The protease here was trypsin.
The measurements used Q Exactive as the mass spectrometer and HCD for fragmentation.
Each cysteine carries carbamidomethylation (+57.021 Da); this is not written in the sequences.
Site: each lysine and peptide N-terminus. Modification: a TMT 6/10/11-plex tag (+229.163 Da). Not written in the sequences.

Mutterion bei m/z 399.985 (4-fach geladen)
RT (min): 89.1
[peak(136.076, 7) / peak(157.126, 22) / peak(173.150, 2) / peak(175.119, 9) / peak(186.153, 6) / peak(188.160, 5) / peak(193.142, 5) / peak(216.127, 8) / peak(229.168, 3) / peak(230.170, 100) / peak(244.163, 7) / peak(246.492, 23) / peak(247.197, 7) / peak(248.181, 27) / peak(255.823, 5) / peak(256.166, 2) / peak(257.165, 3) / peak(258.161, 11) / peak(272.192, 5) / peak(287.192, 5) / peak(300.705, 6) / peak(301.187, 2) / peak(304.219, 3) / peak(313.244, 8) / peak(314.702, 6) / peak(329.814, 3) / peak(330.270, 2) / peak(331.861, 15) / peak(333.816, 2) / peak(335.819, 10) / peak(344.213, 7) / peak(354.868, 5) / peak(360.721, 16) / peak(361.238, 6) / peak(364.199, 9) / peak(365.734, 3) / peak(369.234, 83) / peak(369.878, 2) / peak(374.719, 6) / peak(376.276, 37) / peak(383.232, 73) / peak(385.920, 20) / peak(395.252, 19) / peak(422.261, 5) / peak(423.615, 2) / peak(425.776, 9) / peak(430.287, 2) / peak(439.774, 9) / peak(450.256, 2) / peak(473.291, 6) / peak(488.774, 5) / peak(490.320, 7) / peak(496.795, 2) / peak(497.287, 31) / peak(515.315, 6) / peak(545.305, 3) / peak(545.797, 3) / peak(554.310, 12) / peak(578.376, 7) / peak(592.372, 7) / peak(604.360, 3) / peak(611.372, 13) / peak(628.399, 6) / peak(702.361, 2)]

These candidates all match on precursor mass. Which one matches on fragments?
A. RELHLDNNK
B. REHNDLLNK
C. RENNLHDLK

A fits best.

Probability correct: 99%
Marked peaks: 230.170 [whole tag] | 255.823 [b4+++] | 258.161 [b2++] | 314.702 [b3++] | 331.861 [b6+++] | 369.878 [b7+++] | 374.719 [b4-NH3++] | 376.276 [y1] | 383.232 [b4++] | 439.774 [b5++] | 473.291 [y2-NH3] | 488.774 [b6-NH3++] | 490.320 [y2] | 497.287 [b6++] | 515.315 [b2] | 545.305 [b7-H2O++] | 545.797 [b7-NH3++] | 554.310 [b7++] | 604.360 [y3] | 611.372 [b3-NH3] | 628.399 [b3] | 702.361 [y4-NH3]